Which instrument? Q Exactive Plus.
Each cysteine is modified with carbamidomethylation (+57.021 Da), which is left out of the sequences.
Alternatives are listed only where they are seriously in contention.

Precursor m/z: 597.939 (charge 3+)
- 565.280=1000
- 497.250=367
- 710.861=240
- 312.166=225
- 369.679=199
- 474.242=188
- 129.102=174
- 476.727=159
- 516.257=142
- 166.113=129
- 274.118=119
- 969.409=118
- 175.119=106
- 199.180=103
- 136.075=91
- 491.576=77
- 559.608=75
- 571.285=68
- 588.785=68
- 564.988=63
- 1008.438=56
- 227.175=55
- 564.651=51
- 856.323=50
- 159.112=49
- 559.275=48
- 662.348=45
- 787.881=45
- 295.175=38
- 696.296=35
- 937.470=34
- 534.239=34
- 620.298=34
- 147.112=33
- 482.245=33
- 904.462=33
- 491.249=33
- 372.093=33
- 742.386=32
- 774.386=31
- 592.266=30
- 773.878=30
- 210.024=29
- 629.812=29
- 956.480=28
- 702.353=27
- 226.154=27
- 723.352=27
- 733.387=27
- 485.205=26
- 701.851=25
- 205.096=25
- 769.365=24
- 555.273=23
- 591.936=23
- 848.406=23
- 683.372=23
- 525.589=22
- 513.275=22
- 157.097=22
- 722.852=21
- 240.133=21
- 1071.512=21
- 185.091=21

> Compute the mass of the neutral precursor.
1790.795 Da, found by subtracting 1.00728 from the m/z and multiplying the difference by 3.

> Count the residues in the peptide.
14 residues in total.

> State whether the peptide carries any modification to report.
Yes, the following: phosphorylation on S3.

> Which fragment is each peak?
175.119 -> y1 +R | 166.113 -> y2++ +R | 312.166 -> y4++ +YE | 369.679 -> y5++ +D | 476.727 -> y7++ +VD | 534.239 -> y8++ +D | 710.861 -> y11++ +PKK | 474.242 -> y11+++ | 205.096 -> b2 +FG | 372.093 -> b3 +S[Phospho] | 701.851 -> y11-H2O++ | 702.353 -> y11-NH3++ | 773.878 -> y13-H3PO4++ | 274.118 -> b3-H3PO4 | 742.386 -> b7-H3PO4 | 956.480 -> b9-H3PO4 | 1071.512 -> b10-H3PO4 | 565.280 -> p-H3PO4+++ | 591.936 -> p-H2O+++ | 592.266 -> p-NH3+++ | 226.154 -> int(PK) | 683.372 -> int(PKKDVD) | 136.075 -> Imm-Y | 774.386 -> y13-H3PO4++ isotope

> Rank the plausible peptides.
1) FGS[Phospho]PKKDVDDYERR, 99%